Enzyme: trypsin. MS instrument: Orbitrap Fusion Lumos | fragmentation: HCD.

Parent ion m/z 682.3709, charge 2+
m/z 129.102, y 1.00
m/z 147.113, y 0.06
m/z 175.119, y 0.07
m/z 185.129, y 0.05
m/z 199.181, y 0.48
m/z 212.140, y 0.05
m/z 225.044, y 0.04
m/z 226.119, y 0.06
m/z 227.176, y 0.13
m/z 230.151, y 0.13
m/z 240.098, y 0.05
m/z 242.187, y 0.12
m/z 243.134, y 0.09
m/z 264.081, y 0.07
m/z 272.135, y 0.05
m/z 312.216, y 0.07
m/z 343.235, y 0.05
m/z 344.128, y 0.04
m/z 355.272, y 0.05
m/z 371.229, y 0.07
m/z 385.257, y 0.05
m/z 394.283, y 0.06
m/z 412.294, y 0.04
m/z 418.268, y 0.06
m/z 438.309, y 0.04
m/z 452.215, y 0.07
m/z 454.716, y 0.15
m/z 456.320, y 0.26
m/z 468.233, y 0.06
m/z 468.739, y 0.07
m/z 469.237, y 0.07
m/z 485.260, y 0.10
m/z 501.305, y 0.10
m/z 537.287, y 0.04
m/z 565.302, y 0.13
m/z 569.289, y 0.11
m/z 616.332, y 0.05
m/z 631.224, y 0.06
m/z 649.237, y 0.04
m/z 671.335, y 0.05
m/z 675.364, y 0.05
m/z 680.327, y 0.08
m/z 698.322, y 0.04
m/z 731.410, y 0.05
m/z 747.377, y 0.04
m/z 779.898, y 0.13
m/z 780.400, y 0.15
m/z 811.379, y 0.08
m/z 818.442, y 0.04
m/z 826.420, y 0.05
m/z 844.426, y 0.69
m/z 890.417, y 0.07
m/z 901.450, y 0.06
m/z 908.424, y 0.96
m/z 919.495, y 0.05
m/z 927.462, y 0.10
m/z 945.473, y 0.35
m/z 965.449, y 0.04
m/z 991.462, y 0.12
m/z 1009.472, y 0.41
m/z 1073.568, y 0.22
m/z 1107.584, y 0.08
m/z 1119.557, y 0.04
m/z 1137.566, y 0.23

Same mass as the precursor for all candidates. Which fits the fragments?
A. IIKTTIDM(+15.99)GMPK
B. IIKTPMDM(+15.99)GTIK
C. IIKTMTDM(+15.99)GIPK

B, peptide IIKTPMDM(+15.99)GTIK.

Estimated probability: 0.99
Ions assigned:
- y1, 147.113
- y4, 418.268
- y5, 565.302
- y6, 680.327
- y7, 811.379
- y8, 908.424
- y8²⁺, 454.716
- y9, 1009.472
- y10, 1137.566
- y10²⁺, 569.289
- b2, 227.176
- b3, 355.272
- b4, 456.320
- y1-H2O, 129.102
- y2-H2O, 242.187
- y3-H2O, 343.235
- y5-CH4SO, 501.305
- y6-CH4SO, 616.332
- y7-CH4SO, 747.377
- y8-CH4SO, 844.426
- y8-H2O, 890.417
- y9-CH4SO, 945.473
- y9-H2O, 991.462
- y10-CH4SO, 1073.568
- y10-H2O, 1119.557
- y10-CH4SO²⁺, 537.287
- b4-H2O, 438.309
- a2, 199.181
- int. KT-H2O, 212.140
- int. KT, 230.151
- int. PMD, 344.128
- int. PMDM(+15.99)GT, 649.237